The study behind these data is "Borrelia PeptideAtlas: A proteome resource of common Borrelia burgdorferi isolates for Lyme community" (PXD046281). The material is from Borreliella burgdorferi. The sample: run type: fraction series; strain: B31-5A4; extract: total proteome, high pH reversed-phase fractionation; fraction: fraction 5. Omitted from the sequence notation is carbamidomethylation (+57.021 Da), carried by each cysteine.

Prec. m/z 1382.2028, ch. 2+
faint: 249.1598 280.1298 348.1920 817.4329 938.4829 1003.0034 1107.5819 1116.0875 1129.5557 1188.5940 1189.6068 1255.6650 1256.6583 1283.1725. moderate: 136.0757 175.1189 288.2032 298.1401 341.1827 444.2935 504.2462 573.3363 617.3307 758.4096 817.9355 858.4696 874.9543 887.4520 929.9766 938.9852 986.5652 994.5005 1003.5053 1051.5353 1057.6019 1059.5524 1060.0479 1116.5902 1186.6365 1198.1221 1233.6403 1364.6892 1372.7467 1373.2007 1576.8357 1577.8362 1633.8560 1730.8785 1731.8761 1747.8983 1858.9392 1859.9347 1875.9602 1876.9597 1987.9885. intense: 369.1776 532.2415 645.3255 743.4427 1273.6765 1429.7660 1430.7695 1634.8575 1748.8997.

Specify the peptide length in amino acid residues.
26 amino acid residues.

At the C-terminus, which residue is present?
That is arginine (R).

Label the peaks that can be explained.
175.1189 → y1 +R
288.2032 → y2 +L
444.2935 → y4 +GV
573.3363 → y5 +E
743.4427 → y7 +GL
858.4696 → y8 +D
986.5652 → y9 +K
1057.6019 → y10 +A
1186.6365 → y11 +E
1273.6765 → y12 +S
1372.7467 → y13 +V
1429.7660 → y14 +G
1576.8357 → y15 +F
1633.8560 → y16 +G
817.4329 → y16²⁺
1748.8997 → y17 +N[Deamidated]
874.9543 → y17²⁺
1876.9597 → y18 +Q
1003.5053 → y19²⁺ +E
1060.0479 → y20²⁺ +L
1116.5902 → y21²⁺ +I
1198.1221 → y22²⁺ +Y
1233.6403 → y23²⁺ +A
1283.1725 → y24²⁺ +V
298.1401 → b3 +[Gln->pyro-Glu]-QSV
369.1776 → b4 +A
532.2415 → b5 +Y
645.3255 → b6 +I
758.4096 → b7 +L
887.4520 → b8 +E
1255.6650 → y12-H2O
1256.6583 → y12-NH3
1730.8785 → y17-H2O
1858.9392 → y18-H2O
929.9766 → y18-H2O²⁺
1987.9885 → y19-H2O
994.5005 → y19-H2O²⁺
1051.5353 → y20-NH3²⁺
1107.5819 → y21-H2O²⁺
1189.6068 → y22-NH3²⁺
280.1298 → b3-H2O
341.1827 → a4
504.2462 → a5
617.3307 → a6
1373.2007 → prec-H2O²⁺
348.1920 → int AYI
136.0757 → immonium Y
817.9355 → y16²⁺ 13C
1430.7695 → y14 13C
1577.8362 → y15 13C
1634.8575 → y16 13C
1731.8761 → y17-H2O 13C
1859.9347 → y18-H2O 13C

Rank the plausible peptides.
[Gln->pyro-Glu]-QSVAYILEQN[Deamidated]GFGVSEAKDGLEGVLR [high]

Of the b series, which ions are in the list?
b3, b4, b5, b6, b7 and b8.

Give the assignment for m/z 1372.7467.
Ion: y13. m/z: 1372.7467. Corresponds to the last 13 residues (VSEAKDGLEGVLR), charge 1+.

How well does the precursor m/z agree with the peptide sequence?
Compared with the calculated m/z (1382.1954), the error amounts to +5.3 ppm.

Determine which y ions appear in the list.
y1, y2, y4, y5, y7, y8, y9, y10, y11, y12, y13, y14, y15, y16, y17, y18, y19, y20, y21, y22, y23 and y24.